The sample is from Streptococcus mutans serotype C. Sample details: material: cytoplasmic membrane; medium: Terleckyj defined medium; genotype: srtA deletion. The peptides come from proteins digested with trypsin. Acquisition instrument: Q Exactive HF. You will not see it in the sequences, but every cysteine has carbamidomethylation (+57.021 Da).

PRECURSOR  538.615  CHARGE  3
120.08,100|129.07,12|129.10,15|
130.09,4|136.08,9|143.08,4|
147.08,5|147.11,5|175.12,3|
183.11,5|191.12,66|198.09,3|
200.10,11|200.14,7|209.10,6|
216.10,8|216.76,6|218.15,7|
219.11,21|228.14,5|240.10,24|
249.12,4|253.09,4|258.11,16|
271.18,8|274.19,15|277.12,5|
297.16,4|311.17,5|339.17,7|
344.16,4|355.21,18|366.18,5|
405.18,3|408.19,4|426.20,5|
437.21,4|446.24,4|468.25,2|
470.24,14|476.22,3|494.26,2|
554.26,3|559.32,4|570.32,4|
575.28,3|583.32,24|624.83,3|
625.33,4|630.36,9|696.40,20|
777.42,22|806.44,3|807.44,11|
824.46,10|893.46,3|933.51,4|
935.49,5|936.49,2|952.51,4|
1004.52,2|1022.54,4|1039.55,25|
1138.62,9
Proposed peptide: AFEQVSQQLLDHAK
Est. probability: 0.99
Modifications: none
Molecular formula: C71H112N20O23
Explained intensity: 73%
Backbone bonds with an ion: 10 of 13
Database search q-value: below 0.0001
Protein match: Dynamin N-terminal domain-containing protein (SMU_682, Q8DV34)
Taxon: Streptococcus mutans
Residues the ladder does not order: A1-F2, E3-Q4, S6-Q7
Peak identities: y1 +K = 147.11, y2 +A = 218.15, y3 +H = 355.21, y4 +D = 470.24, y5 +L = 583.32, y6 +L = 696.40, y7 +Q = 824.46, y9 +SQ = 1039.55, y10 +V = 1138.62, b2 +AF = 219.11, b4 +EQ = 476.22, b5 +V = 575.28, y1-H2O = 129.10, y1-NH3 = 130.09, y2-H2O = 200.14, y7-NH3 = 807.44, y8-NH3 = 935.49, y8-NH3++ = 468.25, y9-NH3 = 1022.54, y11-NH3++ = 625.33, a2 = 191.12, int(SQ-H2O) = 198.09, int(HA) = 209.10, int(SQ) = 216.10, int(QV) = 228.14, int(EQ-H2O) = 240.10, int(FE-CO) = 249.12, int(DH) = 253.09, int(EQ) = 258.11, int(FE) = 277.12, int(SQQ) = 344.16, int(LDH) = 366.18, int(FEQ) = 405.18, int(LDHA) = 437.21, immonium F = 120.08
Probably co-isolated: AAGVFAIGDVR (2+, m/z 538.30): b2 = 143.08, y1 = 175.12, b3 = 200.10, y2 = 274.19, b5 = 446.24, y5 = 559.32, b7 = 630.36, y7 = 777.42, y9 = 933.51